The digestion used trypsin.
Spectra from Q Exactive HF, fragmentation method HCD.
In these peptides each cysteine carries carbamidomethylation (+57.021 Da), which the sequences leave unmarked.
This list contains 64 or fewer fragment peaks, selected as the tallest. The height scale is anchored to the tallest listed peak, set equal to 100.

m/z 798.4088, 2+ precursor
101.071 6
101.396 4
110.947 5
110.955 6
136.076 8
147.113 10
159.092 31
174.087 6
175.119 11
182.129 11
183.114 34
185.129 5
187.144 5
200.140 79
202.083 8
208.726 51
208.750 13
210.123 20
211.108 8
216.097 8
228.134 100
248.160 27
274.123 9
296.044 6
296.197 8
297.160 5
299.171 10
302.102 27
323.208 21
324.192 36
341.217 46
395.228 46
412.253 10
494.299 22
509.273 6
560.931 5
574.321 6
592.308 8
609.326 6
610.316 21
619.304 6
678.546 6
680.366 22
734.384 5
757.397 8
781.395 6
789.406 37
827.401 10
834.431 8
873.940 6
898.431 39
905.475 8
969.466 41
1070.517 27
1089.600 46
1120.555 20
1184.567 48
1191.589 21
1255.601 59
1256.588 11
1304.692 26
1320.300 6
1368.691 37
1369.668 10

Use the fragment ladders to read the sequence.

Precursor (2+) at m/z 798.4088: neutral mass 1594.803 Da.

Start at 19.018 (water plus a proton) and follow the y series from the C-terminus:
y1 147.113: +128.095 = K
y2 248.160: +101.047 = T
y3 395.228: +147.068 = F
y4 494.299: +99.071 = V
y5 609.326: +115.027 = D
y6 680.366: +71.040 = A
y7 827.401: +147.035 = M(+15.99)
y8 898.431: +71.030 = A
y9 969.466: +71.035 = A
y10 1070.517: +101.051 = T
y11 1184.567: +114.050 = N
y12 1255.601: +71.034 = A
y13 1368.691: +113.090 = L/I
Intact peptide (MH+) less the final y ion: 227.12 = maybe A + R, or L/I + N, or Q + V; order not shown

b series, read from the N-terminus, beginning at a proton (1.007):
b2 228.134: +227.127 = maybe A + R, or L/I + N, or Q + V; order not shown
b3 341.217: +113.083 = L/I
b4 412.253: +71.036 = A

Sequence with mass gaps: [gap 227.127]LANTAAM(+15.99)ADVFTK. Any L could be I.

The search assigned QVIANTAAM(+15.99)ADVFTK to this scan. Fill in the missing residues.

QV accounts for the 227.127 gap (calc. 227.127).
Total: 1594.802 Da calculated, 1594.803 Da from the precursor.

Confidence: 99%
Identified fragments:
ion	m/z
y1 +K	147.113
y2 +T	248.160
y3 +F	395.228
y4 +V	494.299
y5 +D	609.326
y6 +A	680.366
y7 +M(+15.99)	827.401
y8 +A	898.431
y9 +A	969.466
y10 +T	1070.517
y11 +N	1184.567
y12 +A	1255.601
y13 +I	1368.691
y14²⁺ +V	734.384
b2 +QV	228.134
b3 +I	341.217
b4 +A	412.253
y5-NH3	592.308
y8-CH4SO	834.431
y9-CH4SO	905.475
y12-H2O²⁺	619.304
y13-CH4SO	1304.692
b2-H2O	210.123
b2-NH3	211.108
b3-H2O	323.208
b3-NH3	324.192
b5-NH3	509.273
b6-NH3	610.316
a1	101.071
a2	200.140
precursor-H2O²⁺	789.406
int IA	185.129
int NT	216.097
int IAN	299.171